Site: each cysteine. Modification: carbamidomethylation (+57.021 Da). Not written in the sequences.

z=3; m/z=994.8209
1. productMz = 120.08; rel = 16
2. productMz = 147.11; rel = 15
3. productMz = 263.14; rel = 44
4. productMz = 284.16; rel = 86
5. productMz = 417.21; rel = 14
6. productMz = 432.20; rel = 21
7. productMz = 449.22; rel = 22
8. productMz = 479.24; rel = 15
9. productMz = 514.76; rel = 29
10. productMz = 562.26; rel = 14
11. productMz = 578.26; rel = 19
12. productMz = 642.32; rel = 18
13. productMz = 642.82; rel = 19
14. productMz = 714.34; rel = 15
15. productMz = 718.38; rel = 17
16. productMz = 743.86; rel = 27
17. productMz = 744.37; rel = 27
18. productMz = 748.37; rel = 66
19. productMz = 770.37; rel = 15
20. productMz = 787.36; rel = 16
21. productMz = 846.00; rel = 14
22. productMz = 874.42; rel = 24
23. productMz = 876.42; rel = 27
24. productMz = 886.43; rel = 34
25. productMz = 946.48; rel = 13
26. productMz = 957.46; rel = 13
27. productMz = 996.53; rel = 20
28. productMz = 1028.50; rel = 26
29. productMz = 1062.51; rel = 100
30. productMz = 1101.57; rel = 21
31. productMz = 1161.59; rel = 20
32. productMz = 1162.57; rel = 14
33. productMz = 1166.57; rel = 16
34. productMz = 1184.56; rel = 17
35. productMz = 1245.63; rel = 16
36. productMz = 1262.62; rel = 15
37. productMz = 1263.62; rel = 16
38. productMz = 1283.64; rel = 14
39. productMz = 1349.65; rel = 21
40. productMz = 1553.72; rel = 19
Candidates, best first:
#1 SPLDGAM(ox)VVAASSVQGFSTVWQGLECAAK	98%
Calculated monoisotopic mass: 2981.4263 Da
Error: +4.9 ppm
Intensity explained: 50%
Bonds covered: 14 of 28
Source protein: Spartin (SPART, Q8N0X7)
Stretches of unproven order: S1-V8, S12-Q15, G16-F17, G23-L24, C26-A28
Peak identities:
1. productMz = 120.08; rel = 16; id = immonium F
2. productMz = 147.11; rel = 15; id = y1
3. productMz = 263.14; rel = 44; id = n/a
4. productMz = 284.16; rel = 86; id = n/a
5. productMz = 417.21; rel = 14; id = int AM(ox)VV
6. productMz = 432.20; rel = 21; id = n/a
7. productMz = 449.22; rel = 22; id = y4
8. productMz = 479.24; rel = 15; id = n/a
9. productMz = 514.76; rel = 29; id = n/a
10. productMz = 562.26; rel = 14; id = n/a
11. productMz = 578.26; rel = 19; id = y5
12. productMz = 642.32; rel = 18; id = n/a
13. productMz = 642.82; rel = 19; id = n/a
14. productMz = 714.34; rel = 15; id = n/a
15. productMz = 718.38; rel = 17; id = n/a
16. productMz = 743.86; rel = 27; id = n/a
17. productMz = 744.37; rel = 27; id = n/a
18. productMz = 748.37; rel = 66; id = y7
19. productMz = 770.37; rel = 15; id = n/a
20. productMz = 787.36; rel = 16; id = b8
21. productMz = 846.00; rel = 14; id = n/a
22. productMz = 874.42; rel = 24; id = n/a
23. productMz = 876.42; rel = 27; id = y8
24. productMz = 886.43; rel = 34; id = b9
25. productMz = 946.48; rel = 13; id = n/a
26. productMz = 957.46; rel = 13; id = b10
27. productMz = 996.53; rel = 20; id = n/a
28. productMz = 1028.50; rel = 26; id = b11
29. productMz = 1062.51; rel = 100; id = y9
30. productMz = 1101.57; rel = 21; id = n/a
31. productMz = 1161.59; rel = 20; id = y10
32. productMz = 1162.57; rel = 14; id = n/a
33. productMz = 1166.57; rel = 16; id = n/a
34. productMz = 1184.56; rel = 17; id = b13-18
35. productMz = 1245.63; rel = 16; id = n/a
36. productMz = 1262.62; rel = 15; id = y11
37. productMz = 1263.62; rel = 16; id = y11 isotope
38. productMz = 1283.64; rel = 14; id = b14-18
39. productMz = 1349.65; rel = 21; id = y12
40. productMz = 1553.72; rel = 19; id = y14

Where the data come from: Sample species: Homo sapiens. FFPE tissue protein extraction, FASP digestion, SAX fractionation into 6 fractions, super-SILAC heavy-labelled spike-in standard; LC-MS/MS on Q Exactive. Experimental condition: material: prostate tissue, FFPE radical prostatectomy; extract: whole cell protein extract, FASP digest; method: super-SILAC spike-in, SAX fractionation, Q Exactive. The digestion used trypsin. MS/MS fragmentation: HCD.